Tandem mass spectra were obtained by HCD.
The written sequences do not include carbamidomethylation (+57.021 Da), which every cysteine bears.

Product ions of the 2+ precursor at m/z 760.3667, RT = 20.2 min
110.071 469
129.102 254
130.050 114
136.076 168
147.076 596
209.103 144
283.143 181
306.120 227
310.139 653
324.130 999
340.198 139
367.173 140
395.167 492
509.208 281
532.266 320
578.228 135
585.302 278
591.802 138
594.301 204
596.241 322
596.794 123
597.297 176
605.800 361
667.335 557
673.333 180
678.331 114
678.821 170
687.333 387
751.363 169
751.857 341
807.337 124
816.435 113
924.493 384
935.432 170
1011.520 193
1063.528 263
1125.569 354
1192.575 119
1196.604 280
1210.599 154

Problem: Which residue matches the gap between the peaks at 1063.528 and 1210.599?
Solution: Spacing 147.071 -> phenylalanine (F), residue mass 147.068.

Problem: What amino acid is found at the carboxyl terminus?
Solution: Q (glutamine).

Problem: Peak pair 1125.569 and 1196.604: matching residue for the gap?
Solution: The spacing comes out at 71.035. That corresponds to alanine (A), residue mass 71.037.

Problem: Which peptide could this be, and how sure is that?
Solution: ADHANSPNKKFYQ
How sure: 0.99

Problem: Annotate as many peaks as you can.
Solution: 110.071 [immonium H], 130.050 [y1-NH3], 136.076 [immonium Y], 147.076 [y1], 209.103 [internal HA], 306.120 [b3-H2O], 310.139 [y2], 324.130 [b3], 340.198 [internal PNK], 367.173 [a4], 395.167 [b4], 509.208 [b5], 532.266 [b10++], 578.228 [b6-H2O], 585.302 [y4], 596.241 [b6], 596.794 [b11-H2O++], 597.297 [b11-H2O++ isotope], 605.800 [b11++], 667.335 [y11++], 678.331 [b12-H2O++], 678.821 [b12-NH3++], 687.333 [b12++], 751.363 [parent-H2O++], 751.857 [parent-NH3++], 807.337 [b8], 924.493 [y7], 935.432 [b9], 1011.520 [y8], 1063.528 [b10], 1125.569 [y9], 1192.575 [b11-H2O], 1196.604 [y10], 1210.599 [b11]

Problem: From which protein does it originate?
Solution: Trifunctional enzyme subunit alpha, mitochondrial (HADHA, P40939), residues 751 to 763.